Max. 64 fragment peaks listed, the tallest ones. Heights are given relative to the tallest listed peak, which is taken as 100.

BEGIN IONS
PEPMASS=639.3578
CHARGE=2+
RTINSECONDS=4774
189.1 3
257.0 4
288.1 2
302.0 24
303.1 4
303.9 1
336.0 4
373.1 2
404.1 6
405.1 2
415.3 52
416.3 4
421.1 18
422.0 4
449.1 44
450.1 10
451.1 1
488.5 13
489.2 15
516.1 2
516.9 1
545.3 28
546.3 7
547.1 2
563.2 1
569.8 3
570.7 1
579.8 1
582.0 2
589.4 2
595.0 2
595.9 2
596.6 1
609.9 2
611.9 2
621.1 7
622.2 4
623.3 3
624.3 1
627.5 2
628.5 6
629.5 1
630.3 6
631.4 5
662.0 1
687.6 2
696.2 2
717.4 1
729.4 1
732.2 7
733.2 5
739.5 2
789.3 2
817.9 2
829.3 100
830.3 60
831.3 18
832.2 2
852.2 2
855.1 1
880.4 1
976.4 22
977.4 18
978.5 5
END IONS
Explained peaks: 288.1 y2 +IR, 732.2 y6, 829.3 y7 +P, 415.3 y7 2+, 976.4 y8 +F, 489.2 y8 2+, 545.3 y9 2+ +I, 189.1 b2 +GM, 302.0 b3 +I, 449.1 b4 +F, 421.1 a4, 630.3 parent-H2O 2+, 450.1 b4 isotope, 830.3 y7 isotope
Proposed peptide: GMIFPPFSIIR
How sure: 99%
Modifications: none
Calculated monoisotopic mass: 1276.7002 Da
Precursor mass error: +0.7 ppm
Backbone bonds with an ion: 5 of 10
Precursor neutral mass: 1276.701 Da
Residues whose order the peaks leave open: G1-M2, P6-I9, I10-R11

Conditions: Digested with trypsin. Fragmentation by CID. Fragments were measured at unit resolution, so match them within 0.5 m/z.